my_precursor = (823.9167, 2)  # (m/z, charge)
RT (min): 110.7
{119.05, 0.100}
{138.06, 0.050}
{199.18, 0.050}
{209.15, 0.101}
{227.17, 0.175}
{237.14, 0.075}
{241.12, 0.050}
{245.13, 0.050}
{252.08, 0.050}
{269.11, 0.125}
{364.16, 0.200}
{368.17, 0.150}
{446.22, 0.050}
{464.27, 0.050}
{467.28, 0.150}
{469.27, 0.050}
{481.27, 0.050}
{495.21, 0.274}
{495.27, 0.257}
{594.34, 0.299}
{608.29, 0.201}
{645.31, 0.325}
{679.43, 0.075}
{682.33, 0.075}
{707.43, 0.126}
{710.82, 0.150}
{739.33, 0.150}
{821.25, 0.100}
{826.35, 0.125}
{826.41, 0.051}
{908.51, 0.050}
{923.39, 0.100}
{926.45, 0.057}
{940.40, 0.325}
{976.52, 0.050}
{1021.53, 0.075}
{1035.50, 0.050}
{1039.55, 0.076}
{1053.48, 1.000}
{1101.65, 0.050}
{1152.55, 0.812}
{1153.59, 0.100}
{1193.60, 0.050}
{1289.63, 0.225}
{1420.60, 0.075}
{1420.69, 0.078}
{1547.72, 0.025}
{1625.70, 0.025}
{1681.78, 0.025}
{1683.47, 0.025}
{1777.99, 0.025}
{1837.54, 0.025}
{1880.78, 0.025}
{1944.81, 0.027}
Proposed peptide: LIMHVINSMLMGC(cam)K, probability 99%
Chemical formula: C70H123N19O18S4
Calculated mass: 1645.8176 Da
Precursor error: +0.7 ppm
Bond coverage: 10 of 13
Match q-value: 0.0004
Precursor neutral mass: 1645.819 Da
Order not fixed by the main ion series: G12-K14
Peaks accounted for: a2 (199.18) | internal-MH (269.11) | y3 (364.16) | y4 (495.21) | b4 (495.27) | b5 (594.34) | y5 (608.29) | y11++ (645.31) | a6 (679.43) | b6 (707.43) | y12++ (710.82) | y6 (739.33) | y7 (826.35) | b8 (908.51) | y8-NH3 (923.39) | y8 (940.40) | b9-H2O (1021.53) | b9 (1039.55) | y9 (1053.48) | y10 (1152.55) | y11 (1289.63) | y12 (1420.69)

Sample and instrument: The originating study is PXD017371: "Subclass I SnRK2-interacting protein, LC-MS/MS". Sample from Arabidopsis thaliana. Digestion of the proteins employed trypsin. Source instrument: TripleTOF 5600.